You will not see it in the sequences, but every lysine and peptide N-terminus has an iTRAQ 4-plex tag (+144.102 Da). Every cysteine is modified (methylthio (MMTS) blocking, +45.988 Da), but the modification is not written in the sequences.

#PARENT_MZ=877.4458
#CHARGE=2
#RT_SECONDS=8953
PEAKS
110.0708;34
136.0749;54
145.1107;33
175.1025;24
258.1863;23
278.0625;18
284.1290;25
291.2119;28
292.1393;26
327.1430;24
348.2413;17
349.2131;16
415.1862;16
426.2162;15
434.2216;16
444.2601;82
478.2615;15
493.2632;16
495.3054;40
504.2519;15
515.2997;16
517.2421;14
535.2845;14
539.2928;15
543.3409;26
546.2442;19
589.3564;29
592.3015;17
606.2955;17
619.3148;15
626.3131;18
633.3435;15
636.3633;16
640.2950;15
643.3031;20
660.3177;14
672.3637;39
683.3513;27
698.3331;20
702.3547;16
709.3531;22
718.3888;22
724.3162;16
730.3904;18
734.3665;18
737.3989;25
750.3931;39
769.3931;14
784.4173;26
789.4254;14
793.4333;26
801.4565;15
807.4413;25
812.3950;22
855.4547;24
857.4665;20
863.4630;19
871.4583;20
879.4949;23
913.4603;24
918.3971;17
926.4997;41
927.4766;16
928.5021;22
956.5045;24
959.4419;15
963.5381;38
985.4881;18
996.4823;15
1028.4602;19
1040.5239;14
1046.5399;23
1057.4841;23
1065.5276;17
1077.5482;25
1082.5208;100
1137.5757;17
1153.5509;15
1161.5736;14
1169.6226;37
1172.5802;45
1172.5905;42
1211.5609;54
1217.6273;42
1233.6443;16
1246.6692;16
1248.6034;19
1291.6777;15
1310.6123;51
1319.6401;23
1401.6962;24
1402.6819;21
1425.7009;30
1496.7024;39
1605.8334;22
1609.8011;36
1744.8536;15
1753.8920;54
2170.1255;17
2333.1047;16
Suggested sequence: LADVEPCVSIFGSAR, probability 90%
Modifications: only the fixed ones | Formula: C73[13C]3H124N19[15N]O23S2 | Calculated monoisotopic mass: 1752.8661 Da | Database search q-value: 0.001 | Neutral mass: 1752.877 Da
Fragment assignments: y10+ = 1082.5208, b3+ = 444.2601, p+ = 1753.8920, y11+ = 1211.5609, y14+ = 1496.7024, b5+ = 672.3637, cleaved tag = 145.1107, y7+ = 737.3989, y6-NH3+ = 633.3435

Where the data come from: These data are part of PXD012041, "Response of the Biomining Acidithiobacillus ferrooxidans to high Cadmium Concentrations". Species sampled: Acidithiobacillus ferrooxidans ATCC 53993. Conditions of this sample: strain: ATCC 53993; material: cells; itraq mix: control (114), adapted to 100 mM CdSO4 (115), 60 min shock in 75 mM CdSO4 (116). Digestion was done with trypsin. The mass spectrometer used for acquisition was TripleTOF 5600.